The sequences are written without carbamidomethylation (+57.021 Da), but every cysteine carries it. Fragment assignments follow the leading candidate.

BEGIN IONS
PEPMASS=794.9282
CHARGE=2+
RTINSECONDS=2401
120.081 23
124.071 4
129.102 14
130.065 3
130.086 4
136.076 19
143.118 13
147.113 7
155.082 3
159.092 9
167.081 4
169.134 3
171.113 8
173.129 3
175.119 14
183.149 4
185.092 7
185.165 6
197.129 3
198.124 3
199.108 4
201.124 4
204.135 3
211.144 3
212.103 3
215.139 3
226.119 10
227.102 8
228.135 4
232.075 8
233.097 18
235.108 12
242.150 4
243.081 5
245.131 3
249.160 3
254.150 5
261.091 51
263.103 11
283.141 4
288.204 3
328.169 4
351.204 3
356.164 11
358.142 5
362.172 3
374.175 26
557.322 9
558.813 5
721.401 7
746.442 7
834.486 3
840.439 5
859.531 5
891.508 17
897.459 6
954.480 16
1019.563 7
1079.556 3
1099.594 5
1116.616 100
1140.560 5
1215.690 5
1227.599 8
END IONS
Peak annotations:
175.119 y1 +R
288.204 y2 +I
721.401 y6
834.486 y7 +I
891.508 y8 +G
1019.563 y9 +Q
1116.616 y10 +P
558.813 y10²⁺
1215.690 y11 +V
261.091 b2 +EM
374.175 b3 +L
1099.594 y10-NH3
243.081 b2-H2O
356.164 b3-H2O
233.097 a2
143.118 internal GI-CO
169.134 internal VP-CO
171.113 internal GI
197.129 internal VP
198.124 internal PQ-CO
215.139 internal IT
226.119 internal PQ
245.131 internal ML
283.141 internal PQG
120.081 immonium F
Likeliest peptide: EMLVPQGITNFAIR
Probability correct: 99%
PTMs: none
Formula: C71H117N19O20S
Calculated mass: 1587.8443 Da
Backbone bonds with an ion: 9 of 13

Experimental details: The digest was prepared with trypsin. Recorded with HCD fragmentation (instrument: Q Exactive HF).